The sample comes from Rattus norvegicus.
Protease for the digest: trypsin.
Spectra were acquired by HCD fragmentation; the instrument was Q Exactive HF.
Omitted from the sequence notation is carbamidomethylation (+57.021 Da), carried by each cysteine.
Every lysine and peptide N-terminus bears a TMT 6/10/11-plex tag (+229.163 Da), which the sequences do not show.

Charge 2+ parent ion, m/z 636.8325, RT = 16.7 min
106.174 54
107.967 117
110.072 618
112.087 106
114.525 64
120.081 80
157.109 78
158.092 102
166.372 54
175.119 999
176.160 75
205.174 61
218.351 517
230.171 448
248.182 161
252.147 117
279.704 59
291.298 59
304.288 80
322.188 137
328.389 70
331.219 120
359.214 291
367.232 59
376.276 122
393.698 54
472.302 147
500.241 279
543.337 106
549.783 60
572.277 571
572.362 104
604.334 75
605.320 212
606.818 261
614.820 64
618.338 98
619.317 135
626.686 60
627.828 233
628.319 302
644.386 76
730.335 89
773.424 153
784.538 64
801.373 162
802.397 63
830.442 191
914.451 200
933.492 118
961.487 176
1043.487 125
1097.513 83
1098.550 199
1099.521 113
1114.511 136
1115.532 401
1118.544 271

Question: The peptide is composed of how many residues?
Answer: It has 9 residues.

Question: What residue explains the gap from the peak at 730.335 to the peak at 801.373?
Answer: They sit 71.038 apart, and that matches alanine (A) (residue mass 71.037).

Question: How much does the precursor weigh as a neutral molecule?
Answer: 1271.650 Da, where the mass equals 2 times (m/z − 1.00728).

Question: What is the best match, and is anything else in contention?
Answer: ELATEGMHR
Chance of being right: 99%

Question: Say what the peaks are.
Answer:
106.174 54 ?
107.967 117 ?
110.072 618 imm. H
112.087 106 imm. R-NH3
114.525 64 ?
120.081 80 ?
157.109 78 y1-H2O
158.092 102 y1-NH3
166.372 54 ?
175.119 999 y1
176.160 75 ?
205.174 61 ?
218.351 517 ?
230.171 448 tag ion
248.182 161 ?
252.147 117 ?
279.704 59 ?
291.298 59 ?
304.288 80 ?
322.188 137 ?
328.389 70 ?
331.219 120 a1
359.214 291 b1
367.232 59 ?
376.276 122 ?
393.698 54 ?
472.302 147 b2
500.241 279 y4
543.337 106 b3
549.783 60 b8^2
572.277 571 ?
572.362 104 ?
604.334 75 ?
605.320 212 ?
606.818 261 ?
614.820 64 ?
618.338 98 ?
619.317 135 ?
626.686 60 ?
627.828 233 precursor-H2O^2
628.319 302 precursor-NH3^2
644.386 76 b4
730.335 89 y6
773.424 153 b5
784.538 64 ?
801.373 162 y7
802.397 63 ?
830.442 191 b6
914.451 200 y8
933.492 118 a7
961.487 176 b7
1043.487 125 ?
1097.513 83 ?
1098.550 199 b8
1099.521 113 ?
1114.511 136 ?
1115.532 401 ?
1118.544 271 ?